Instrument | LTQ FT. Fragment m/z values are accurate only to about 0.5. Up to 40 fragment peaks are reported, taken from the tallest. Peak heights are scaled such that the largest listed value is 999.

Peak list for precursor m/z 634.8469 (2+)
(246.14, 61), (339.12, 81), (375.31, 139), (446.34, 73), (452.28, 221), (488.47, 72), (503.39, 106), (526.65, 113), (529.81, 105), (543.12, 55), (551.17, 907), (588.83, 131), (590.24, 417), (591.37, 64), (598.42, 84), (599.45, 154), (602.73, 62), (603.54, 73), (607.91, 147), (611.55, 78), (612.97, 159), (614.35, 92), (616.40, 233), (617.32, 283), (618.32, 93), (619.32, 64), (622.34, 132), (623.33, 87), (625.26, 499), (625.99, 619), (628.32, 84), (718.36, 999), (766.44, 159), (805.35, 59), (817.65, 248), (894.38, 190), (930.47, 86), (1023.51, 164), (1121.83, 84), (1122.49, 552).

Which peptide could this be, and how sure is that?
1. (-nh3)-QVQLVQSGAEVK, almost certain, 99%

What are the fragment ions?
y7+ (718.36) | b5+ (551.17) | precursor-H2O++ (625.99) | b11+ (1122.49) | y6+ (590.24) | y8+ (817.65) | b4+ (452.28) | b9+ (894.38) | b10+ (1023.51) | b7+ (766.44) | y3+ (375.31) | y5+ (503.39) | y10++ (529.81) | y9+ (930.47) | b3+ (339.12) | y4+ (446.34) | y6+ M+1 (591.37) | y2+ (246.14) | b8-H2O+ (805.35)

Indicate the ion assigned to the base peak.
The peak at m/z 718.36 is y7+: the last 7 residues (QSGAEVK), charge 1+.

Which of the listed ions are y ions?
y2, y3, y4, y5, y6, y7, y8, y9 and y10.

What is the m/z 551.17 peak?
The peak at m/z 551.17 is the ion b5+, which here means the first 5 residues (QVQLV), charge 1+.